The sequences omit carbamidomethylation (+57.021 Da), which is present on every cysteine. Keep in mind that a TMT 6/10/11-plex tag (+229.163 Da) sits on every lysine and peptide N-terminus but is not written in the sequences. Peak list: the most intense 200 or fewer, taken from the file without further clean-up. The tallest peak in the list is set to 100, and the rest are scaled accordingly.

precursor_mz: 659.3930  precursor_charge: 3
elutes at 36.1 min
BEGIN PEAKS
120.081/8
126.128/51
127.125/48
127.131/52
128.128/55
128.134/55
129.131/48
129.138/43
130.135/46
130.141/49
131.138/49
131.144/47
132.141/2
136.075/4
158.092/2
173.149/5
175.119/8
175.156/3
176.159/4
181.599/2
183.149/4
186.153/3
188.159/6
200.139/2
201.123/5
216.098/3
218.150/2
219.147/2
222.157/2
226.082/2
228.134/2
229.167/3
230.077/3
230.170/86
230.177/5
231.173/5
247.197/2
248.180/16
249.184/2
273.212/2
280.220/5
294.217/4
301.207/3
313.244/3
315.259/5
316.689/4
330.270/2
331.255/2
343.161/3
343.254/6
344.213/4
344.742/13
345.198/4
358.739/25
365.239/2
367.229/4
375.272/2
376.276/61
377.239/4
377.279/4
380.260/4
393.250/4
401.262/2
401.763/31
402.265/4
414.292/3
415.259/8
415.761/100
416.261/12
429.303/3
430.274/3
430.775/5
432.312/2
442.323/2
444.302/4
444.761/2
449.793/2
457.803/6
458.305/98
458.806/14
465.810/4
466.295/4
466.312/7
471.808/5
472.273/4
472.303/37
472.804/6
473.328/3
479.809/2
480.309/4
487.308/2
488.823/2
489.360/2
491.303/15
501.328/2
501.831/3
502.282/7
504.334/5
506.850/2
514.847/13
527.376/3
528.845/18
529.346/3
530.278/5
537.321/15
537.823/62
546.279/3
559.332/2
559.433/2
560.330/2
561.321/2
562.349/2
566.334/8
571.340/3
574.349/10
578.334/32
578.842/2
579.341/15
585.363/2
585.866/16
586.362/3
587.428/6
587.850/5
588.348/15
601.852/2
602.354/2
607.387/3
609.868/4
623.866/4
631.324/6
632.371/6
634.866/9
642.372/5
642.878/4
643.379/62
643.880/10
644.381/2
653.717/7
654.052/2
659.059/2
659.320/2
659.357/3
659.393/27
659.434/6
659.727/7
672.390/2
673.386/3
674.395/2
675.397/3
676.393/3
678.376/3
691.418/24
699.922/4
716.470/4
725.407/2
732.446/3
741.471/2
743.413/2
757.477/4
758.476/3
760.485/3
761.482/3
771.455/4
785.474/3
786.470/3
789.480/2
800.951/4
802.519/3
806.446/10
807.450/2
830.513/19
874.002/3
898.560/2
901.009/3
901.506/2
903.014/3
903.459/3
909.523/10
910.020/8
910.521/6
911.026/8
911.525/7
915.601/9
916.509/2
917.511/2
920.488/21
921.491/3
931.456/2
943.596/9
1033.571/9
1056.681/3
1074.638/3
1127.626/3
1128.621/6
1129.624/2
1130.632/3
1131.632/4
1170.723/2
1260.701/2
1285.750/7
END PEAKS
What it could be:
  KENIINDLSDK, probability 99%
Calculated monoisotopic mass: 1975.1558 Da | Error: +0.7 ppm | Share of listed intensity explained: 63% | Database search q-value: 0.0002 | Protein: RB1-inducible coiled-coil protein 1 (Rb1cc1, D3ZHK4) | Position in protein: 1339-1349 | Protein's organism: Rattus norvegicus | Precursor neutral mass: 1975.157 Da | Residues whose order the peaks leave open: none
Fragment annotation: 376.276 is y1; 491.303 is y2; 578.334 is y3; 691.418 is y4; 806.446 is y5; 920.488 is y6; 1033.571 is y7; 1260.701 is y9; 587.428 is b1; 294.217 is b1(2+); 716.470 is b2; 358.739 is b2(2+); 830.513 is b3; 415.761 is b3(2+); 943.596 is b4; 472.303 is b4(2+); 1056.681 is b5; 528.845 is b5(2+); 1170.723 is b6; 585.866 is b6(2+); 1285.750 is b7; 643.379 is b7(2+); 699.922 is b8(2+); 800.951 is b10(2+); 560.330 is y3-18; 903.459 is y6-17; 634.866 is b7-17(2+); 559.433 is a1; 802.519 is a3; 915.601 is a4; 653.717 is precursor-17(3+); 659.393 is precursor(3+); 200.139 is internal-NI-28; 201.123 is internal-LS; 228.134 is internal-NI; 230.077 is internal-ND; 343.161 is internal-IND; 230.170 is tag ion; 126.128 is reporter ion; 127.125 is reporter ion; 127.131 is reporter ion; 128.128 is reporter ion; 128.134 is reporter ion; 129.131 is reporter ion; 129.138 is reporter ion; 130.135 is reporter ion; 130.141 is reporter ion; 131.138 is reporter ion; 131.144 is reporter ion; 132.141 is reporter ion isotope; 231.173 is tag ion isotope; 377.279 is y1 isotope; 416.261 is b3(2+) isotope; 472.804 is b4(2+) isotope; 529.346 is b5(2+) isotope; 579.341 is y3 isotope; 586.362 is b6(2+) isotope; 643.880 is b7(2+) isotope; 644.381 is b7(2+) 2nd isotope; 654.052 is precursor-17(3+) isotope; 659.727 is precursor(3+) isotope; 807.450 is y5 isotope; 921.491 is y6 isotope

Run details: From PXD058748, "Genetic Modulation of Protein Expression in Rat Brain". This one is from Rattus norvegicus. Protein digestion was performed with trypsin. Recorded with HCD fragmentation (instrument: Orbitrap Fusion).